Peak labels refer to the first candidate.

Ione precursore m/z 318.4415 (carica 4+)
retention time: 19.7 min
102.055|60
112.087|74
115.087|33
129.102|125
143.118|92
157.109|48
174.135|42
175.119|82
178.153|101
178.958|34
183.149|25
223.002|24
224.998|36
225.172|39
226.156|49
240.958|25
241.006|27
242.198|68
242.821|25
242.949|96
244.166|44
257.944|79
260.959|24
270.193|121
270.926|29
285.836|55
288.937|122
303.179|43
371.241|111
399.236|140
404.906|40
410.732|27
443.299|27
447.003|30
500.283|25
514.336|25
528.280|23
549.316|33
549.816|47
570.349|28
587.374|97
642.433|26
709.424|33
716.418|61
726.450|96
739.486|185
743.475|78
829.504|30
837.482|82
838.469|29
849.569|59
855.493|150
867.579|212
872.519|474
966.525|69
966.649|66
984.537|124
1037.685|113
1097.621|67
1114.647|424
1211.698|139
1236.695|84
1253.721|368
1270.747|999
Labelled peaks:
175.119	y1 +R
303.179	y2 +Q
587.374	y4 +KR
743.475	y5 +R
872.519	y6 +E
1114.647	y8 +LE
270.193	b2 +RL
399.236	b3 +E
528.280	b4 +E
157.109	y1-H2O
570.349	y4-NH3
726.450	y5-NH3
855.493	y6-NH3
984.537	y7-NH3
1097.621	y8-NH3
549.316	y8-NH3++
242.198	a2
371.241	a3
500.283	a4
1270.747	precursor
102.055	imm. E
112.087	imm. R-NH3
Suggested sequence: RLEERKRQR
Probability correct: 0.99
Elemental formula: C51H95N23O15
Mass error: -0.7 ppm
Share of listed intensity explained: 54%
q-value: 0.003
Protein: Eukaryotic translation initiation factor 3 subunit A (EIF3A, Q14152)
Species: Homo sapiens
Stretches of unproven order: K6-R7

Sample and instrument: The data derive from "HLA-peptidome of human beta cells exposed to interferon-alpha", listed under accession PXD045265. The origin of the sample is Homo sapiens. Measurement was carried out with no protease digestion. What were the spectra measured on? Q Exactive HF.